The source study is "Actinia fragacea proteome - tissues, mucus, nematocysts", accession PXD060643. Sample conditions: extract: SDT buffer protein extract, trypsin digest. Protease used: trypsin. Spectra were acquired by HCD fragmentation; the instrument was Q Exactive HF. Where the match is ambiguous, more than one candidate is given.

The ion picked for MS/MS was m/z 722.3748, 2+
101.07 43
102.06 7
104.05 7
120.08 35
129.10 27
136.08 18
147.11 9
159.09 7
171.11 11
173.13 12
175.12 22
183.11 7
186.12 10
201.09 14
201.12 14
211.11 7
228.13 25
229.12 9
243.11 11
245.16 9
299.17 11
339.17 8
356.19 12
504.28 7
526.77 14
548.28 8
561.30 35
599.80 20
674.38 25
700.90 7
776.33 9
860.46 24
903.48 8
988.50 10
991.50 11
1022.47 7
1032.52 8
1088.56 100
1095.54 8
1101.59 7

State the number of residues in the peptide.
12 residues in total.

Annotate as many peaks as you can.
175.12  y1
504.28  y4
561.30  y5
674.38  y6
860.46  y7
991.50  y8
1088.56  y9
228.13  b2
356.19  b3
599.80  y10-H2O 2+
211.11  b2-NH3
339.17  b3-NH3
171.11  int(IG)
243.11  int(NQ)
101.07  immonium Q
104.05  immonium M
159.09  immonium W

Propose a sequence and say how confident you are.
LNQPMWIGLTDR (99%)

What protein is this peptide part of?
Uncharacterized protein LOC116296722 (LOC116296722, A0A6P8HZ03, Actinia tenebrosa), residues 232 to 243.

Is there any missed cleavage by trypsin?
None present.